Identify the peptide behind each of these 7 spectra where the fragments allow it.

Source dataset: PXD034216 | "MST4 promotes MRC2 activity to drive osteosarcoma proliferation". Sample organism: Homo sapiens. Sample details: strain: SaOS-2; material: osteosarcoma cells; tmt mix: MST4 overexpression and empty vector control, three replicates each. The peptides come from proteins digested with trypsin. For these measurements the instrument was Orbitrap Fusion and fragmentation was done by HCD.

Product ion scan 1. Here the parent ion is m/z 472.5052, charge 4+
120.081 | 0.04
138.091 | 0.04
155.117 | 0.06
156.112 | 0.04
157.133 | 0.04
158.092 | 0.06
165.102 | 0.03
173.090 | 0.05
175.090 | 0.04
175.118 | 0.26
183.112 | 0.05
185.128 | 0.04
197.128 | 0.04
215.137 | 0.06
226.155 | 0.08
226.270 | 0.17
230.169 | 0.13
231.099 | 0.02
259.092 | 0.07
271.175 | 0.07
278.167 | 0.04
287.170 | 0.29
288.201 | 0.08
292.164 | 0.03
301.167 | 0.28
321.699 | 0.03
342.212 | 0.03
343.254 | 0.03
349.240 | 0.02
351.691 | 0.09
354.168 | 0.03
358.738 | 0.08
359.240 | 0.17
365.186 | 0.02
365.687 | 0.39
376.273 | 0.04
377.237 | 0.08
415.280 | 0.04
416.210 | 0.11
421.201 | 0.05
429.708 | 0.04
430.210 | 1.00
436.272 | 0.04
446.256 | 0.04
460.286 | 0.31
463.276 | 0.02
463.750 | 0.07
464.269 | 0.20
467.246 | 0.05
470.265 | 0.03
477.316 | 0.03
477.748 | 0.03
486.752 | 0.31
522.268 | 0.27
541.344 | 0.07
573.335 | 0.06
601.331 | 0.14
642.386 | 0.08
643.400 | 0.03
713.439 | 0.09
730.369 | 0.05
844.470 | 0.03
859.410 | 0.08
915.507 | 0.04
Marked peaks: y1 at 175.118, y2 at 288.201, y3 at 359.240, y4 at 460.286, y6 at 642.386, y6^2 at 321.699, y8 at 844.470, y9 at 915.507, b1 at 377.237, b2 at 464.269, b3 at 601.331, b3^2 at 301.167, b4 at 730.369, b4^2 at 365.687, b5 at 859.410, b5^2 at 430.210, b6^2 at 486.752, b7^2 at 522.268, y1-NH3 at 158.092, y2-NH3 at 271.175, y3-NH3 at 342.212, y5-H2O at 541.344, b2-H2O at 446.256, b3-H2O^2 at 292.164, b5-H2O^2 at 421.201, b6-H2O^2 at 477.748, a1 at 349.240, a2 at 436.272, a3 at 573.335, int T(-18.01)V-CO at 155.117, int IA-CO at 157.133, int T(-18.01)V-H2O at 165.102, int TA at 173.090, int T(-18.01)V at 183.112, int IA at 185.128, int EE-CO at 231.099, int EE at 259.092, imm. F at 120.081, cleaved tag at 230.169
Best hit: (+229.16)-FSHEEIAMAT(-18.01)VTALR (prob. 0.80)

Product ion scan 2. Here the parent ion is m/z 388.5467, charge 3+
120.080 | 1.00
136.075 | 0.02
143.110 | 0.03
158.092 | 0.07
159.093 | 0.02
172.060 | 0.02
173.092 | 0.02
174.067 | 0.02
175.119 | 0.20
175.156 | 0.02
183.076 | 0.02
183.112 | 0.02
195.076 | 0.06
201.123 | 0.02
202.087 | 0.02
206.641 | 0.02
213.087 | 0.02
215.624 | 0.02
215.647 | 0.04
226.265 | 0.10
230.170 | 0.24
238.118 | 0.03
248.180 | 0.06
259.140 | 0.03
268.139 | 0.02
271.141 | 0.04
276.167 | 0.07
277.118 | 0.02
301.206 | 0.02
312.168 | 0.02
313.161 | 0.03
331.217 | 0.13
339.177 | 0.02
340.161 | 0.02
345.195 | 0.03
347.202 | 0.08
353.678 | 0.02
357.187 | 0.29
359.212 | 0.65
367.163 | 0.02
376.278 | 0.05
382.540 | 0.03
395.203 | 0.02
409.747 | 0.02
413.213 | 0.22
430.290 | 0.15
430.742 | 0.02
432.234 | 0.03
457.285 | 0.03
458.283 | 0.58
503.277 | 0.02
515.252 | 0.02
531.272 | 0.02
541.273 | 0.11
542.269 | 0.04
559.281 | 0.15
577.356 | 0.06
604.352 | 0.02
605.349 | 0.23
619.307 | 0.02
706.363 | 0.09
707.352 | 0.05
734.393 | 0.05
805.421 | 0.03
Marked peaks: y1 at 175.119, y2 at 276.167, y3 at 347.202, y4^2 at 215.624, y5 at 559.281, y6^2 at 353.678, y7 at 805.421, b1 at 359.212, b2 at 458.283, b3 at 605.349, b4 at 734.393, y1-NH3 at 158.092, y2-NH3 at 259.140, y4-NH3 at 413.213, y5-H2O at 541.273, y5-H2O^2 at 271.141, a1 at 331.217, a2 at 430.290, a3 at 577.356, parent-H2O^3 at 382.540, int AT at 173.092, int ET(-18.01)-H2O at 195.076, int ET(-18.01) at 213.087, int FE at 277.118, imm. F at 120.080, cleaved tag at 230.170
Best hit: (+229.16)-EVFET(-18.01)ATR (prob. 0.90)
Precursor mass error: -0.2 ppm
Organism: Homo sapiens
Order not shown by the fragments: none

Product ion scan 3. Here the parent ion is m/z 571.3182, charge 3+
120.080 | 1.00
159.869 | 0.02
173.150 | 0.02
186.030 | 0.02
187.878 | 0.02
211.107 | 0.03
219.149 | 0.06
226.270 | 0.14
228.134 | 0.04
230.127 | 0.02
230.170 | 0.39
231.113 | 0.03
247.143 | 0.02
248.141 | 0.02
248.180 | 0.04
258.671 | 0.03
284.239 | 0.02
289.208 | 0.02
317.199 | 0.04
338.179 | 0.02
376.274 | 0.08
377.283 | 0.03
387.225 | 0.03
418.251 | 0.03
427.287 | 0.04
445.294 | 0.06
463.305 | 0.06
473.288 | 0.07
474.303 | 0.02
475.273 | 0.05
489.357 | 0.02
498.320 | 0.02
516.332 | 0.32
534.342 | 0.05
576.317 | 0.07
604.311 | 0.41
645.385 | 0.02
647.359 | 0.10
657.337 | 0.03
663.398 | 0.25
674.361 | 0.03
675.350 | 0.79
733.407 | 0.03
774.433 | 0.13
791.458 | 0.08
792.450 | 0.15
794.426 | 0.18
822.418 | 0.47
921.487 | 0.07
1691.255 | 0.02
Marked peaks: nothing assigned
Best hit: no peptide assigned

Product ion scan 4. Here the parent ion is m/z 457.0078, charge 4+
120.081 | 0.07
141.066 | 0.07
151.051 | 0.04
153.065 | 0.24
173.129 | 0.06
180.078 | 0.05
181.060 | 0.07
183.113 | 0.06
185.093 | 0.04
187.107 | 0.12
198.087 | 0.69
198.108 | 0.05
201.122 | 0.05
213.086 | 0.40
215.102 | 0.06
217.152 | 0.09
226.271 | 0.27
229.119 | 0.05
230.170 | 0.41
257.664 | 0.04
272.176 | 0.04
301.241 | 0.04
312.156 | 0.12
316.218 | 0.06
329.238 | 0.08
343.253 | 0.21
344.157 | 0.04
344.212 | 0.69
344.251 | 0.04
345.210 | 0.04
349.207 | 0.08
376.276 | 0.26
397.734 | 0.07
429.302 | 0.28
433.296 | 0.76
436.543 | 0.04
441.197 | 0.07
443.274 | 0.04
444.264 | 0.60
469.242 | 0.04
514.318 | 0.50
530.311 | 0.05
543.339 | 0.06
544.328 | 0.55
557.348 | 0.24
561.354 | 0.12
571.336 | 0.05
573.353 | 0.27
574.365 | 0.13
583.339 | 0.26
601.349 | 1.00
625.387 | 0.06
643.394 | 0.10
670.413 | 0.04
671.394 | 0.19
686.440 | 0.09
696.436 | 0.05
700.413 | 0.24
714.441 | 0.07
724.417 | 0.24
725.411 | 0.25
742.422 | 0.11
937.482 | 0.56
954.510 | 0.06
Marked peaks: y1 at 376.276, y2 at 433.296, y2^2 at 217.152, y3 at 544.328, y4 at 643.394, b1 at 329.238, b2 at 444.264, b3 at 557.348, b4 at 671.394, b5 at 742.422, b7 at 954.510, y4-H2O at 625.387, b5-H2O at 724.417, b5-NH3 at 725.411, b7-NH3 at 937.482, a1 at 301.241, int PDV at 312.156, int PDVE at 441.197, cleaved tag at 230.170
Best hit: (+229.16)-VDINAPDVEVQ(-17.03)GK(+229.16) (prob. 0.20); alternatively (+229.16)-VDIN(-17.03)APDVEVQGK(+229.16) (prob. 0.15)
Positional isomers that this scan does not fully resolve.

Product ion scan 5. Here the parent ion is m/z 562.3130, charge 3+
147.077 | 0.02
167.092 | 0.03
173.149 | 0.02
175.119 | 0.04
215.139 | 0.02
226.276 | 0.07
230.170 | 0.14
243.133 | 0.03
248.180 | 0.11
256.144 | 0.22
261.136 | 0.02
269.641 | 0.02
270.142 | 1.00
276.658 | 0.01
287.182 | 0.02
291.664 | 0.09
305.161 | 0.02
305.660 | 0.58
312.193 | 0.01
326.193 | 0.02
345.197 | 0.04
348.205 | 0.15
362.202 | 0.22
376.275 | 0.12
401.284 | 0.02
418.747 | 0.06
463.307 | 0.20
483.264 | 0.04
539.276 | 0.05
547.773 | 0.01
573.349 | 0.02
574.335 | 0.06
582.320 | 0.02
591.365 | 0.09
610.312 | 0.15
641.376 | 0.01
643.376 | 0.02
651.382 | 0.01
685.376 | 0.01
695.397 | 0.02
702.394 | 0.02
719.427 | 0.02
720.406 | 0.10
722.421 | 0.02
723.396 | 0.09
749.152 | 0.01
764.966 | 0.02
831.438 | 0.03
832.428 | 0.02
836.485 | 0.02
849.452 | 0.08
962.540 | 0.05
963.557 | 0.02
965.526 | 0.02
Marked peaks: y1 at 376.275, y2 at 463.307, y3 at 591.365, y4 at 720.406, y5 at 849.452, y6 at 962.540, b1 at 345.197, b2 at 539.276, b2^2 at 270.142, b3 at 610.312, b3^2 at 305.660, b4 at 723.396, b4^2 at 362.202, b5 at 836.485, b5^2 at 418.747, b6 at 965.526, b6^2 at 483.264, y3-H2O at 573.349, y3-NH3 at 574.335, y3-H2O^2 at 287.182, y4-H2O at 702.394, y5-H2O at 831.438, y5-NH3 at 832.428, b2-H2O^2 at 261.136, a3 at 582.320, int LE-CO at 215.139, int LE at 243.133, cleaved tag at 230.170
Best hit: (+229.16)-DH(+57.02)ALLEEQSK(+229.16) (prob. 0.75)

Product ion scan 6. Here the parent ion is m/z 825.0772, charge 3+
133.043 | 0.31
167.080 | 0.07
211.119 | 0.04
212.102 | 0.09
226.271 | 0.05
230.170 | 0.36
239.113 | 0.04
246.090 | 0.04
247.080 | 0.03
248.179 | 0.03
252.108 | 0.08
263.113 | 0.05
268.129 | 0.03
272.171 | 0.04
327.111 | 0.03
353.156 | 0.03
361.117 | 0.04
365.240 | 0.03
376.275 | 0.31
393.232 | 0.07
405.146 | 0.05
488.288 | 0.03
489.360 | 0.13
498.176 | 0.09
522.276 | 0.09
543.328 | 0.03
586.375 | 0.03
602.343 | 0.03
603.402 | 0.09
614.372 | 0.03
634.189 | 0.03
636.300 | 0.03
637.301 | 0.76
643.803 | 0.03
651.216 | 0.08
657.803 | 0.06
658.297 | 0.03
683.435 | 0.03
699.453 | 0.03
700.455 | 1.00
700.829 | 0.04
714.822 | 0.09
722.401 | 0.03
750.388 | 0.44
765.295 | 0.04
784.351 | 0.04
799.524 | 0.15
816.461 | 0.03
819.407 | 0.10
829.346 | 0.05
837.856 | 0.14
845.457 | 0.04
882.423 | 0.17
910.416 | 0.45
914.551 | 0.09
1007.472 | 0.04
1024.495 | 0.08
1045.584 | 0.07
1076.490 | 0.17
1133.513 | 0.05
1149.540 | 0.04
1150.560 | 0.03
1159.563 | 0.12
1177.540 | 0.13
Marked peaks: y1 at 376.275, y2 at 489.360, y3 at 603.402, y4 at 700.455, y5 at 799.524, y6 at 914.551, y7 at 1045.584, b1 at 393.232, b2 at 522.276, b3 at 637.301, b4 at 750.388, b5 at 910.416, b6 at 1007.472, b7 at 1076.490, b8 at 1177.540, b9^2 at 657.803, b10^2 at 714.822, b12^2 at 837.856, y3-NH3 at 586.375, y4-NH3 at 683.435, b12-NH3^2 at 829.346, a1 at 365.240, a5 at 882.423, a8 at 1149.540, parent-NH3^3 at 819.407, int PS(-18.01) at 167.080, int TH-CO at 211.119, int PN at 212.102, int TH at 239.113, int NM at 246.090, int HN at 252.108, int PS(-18.01)T at 268.129, int C(+57.02)PS(-18.01) at 327.111, int THN at 353.156, int NMD at 361.117, int HNMD at 498.176, imm. C(cam) at 133.043, cleaved tag at 230.170
Best hit: (+229.16)-YEDIC(+57.02)PS(-18.01)THNMDVPNIK(+229.16) (prob. 0.65); alternatively (+229.16)-YEDIC(+57.02)PST(-18.01)HNMDVPNIK(+229.16) (prob. 0.25)
Positional isomers that this scan does not fully resolve.

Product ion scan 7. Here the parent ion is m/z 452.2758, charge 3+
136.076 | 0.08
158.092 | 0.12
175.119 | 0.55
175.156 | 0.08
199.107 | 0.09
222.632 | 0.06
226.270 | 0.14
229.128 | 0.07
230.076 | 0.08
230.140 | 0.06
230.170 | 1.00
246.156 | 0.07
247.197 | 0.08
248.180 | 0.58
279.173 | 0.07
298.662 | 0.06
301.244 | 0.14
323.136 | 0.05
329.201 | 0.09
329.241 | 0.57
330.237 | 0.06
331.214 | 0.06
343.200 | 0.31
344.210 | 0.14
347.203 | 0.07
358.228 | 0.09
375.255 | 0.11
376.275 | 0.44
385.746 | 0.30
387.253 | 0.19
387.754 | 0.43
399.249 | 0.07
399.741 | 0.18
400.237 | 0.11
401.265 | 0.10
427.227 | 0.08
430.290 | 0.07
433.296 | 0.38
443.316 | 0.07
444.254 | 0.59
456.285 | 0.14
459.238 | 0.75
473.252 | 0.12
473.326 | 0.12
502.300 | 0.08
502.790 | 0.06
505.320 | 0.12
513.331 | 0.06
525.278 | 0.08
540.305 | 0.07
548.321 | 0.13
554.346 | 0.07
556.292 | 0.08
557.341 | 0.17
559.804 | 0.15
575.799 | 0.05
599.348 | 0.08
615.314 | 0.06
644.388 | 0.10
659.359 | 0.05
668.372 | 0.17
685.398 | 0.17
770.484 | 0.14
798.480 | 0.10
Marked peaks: y1 at 175.119, y2 at 246.156, y3 at 347.203, y4 at 444.254, y4^2 at 222.632, b4 at 557.341, b4^2 at 279.173, b5 at 685.398, b5^2 at 343.200, b6 at 798.480, b6^2 at 399.741, b7^2 at 456.285, y1-NH3 at 158.092, y2-NH3 at 229.128, y4-NH3 at 427.227, b4-NH3 at 540.305, b5-NH3 at 668.372, a6 at 770.484, cleaved tag at 230.170
Best hit: (+229.16)-RGGGQIIPTAR (prob. 0.99)
Precursor mass error: +0.9 ppm
Order not shown by the fragments: R1-G4